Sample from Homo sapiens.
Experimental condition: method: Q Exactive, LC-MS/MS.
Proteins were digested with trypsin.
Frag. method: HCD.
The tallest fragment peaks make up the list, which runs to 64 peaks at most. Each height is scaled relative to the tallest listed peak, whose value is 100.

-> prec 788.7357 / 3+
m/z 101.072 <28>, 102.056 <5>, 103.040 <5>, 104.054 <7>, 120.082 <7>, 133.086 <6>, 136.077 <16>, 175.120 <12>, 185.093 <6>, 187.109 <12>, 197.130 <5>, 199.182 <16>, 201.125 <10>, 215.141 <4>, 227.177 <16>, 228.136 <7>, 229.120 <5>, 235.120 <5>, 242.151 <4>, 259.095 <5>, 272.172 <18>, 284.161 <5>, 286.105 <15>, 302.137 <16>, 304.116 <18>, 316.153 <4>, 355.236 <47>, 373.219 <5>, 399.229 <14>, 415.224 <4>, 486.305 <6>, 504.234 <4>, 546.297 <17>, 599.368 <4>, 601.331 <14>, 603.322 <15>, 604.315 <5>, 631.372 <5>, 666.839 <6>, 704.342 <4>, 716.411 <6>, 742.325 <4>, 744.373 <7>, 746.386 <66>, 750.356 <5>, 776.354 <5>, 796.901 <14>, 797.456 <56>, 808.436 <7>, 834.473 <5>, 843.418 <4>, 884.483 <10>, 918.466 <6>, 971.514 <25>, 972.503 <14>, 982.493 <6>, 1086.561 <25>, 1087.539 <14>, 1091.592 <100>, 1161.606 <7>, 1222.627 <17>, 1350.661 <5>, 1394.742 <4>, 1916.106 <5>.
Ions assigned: 102.056 (imm. E), 175.120 (y1), 272.172 (y2), 284.161 (internal SPV), 286.105 (b3-H2O), 304.116 (b3), 316.153 (internal SEV), 373.219 (y3), 399.229 (y7++), 486.305 (y4), 601.331 (y5), 704.342 (b7), 797.456 (y7), 884.483 (y8), 971.514 (y9), 972.503 (y19-H2O++), 1086.561 (y10)
First choice: SSEVSLTSSVTSLDSSPVDLTPR (secure)
Modifications: none | Mass error: +6.3 ppm | Intensity explained: 30% | Bond coverage: 11 of 22 | From protein: 5'-AMP-activated protein kinase catalytic subunit alpha-1 (PRKAA1, Q13131) | Location: 516-538 | Precursor neutral mass: 2363.185 Da | Residues whose order the peaks leave open: S1-E3, V4-T7, S8-L13, P17-V18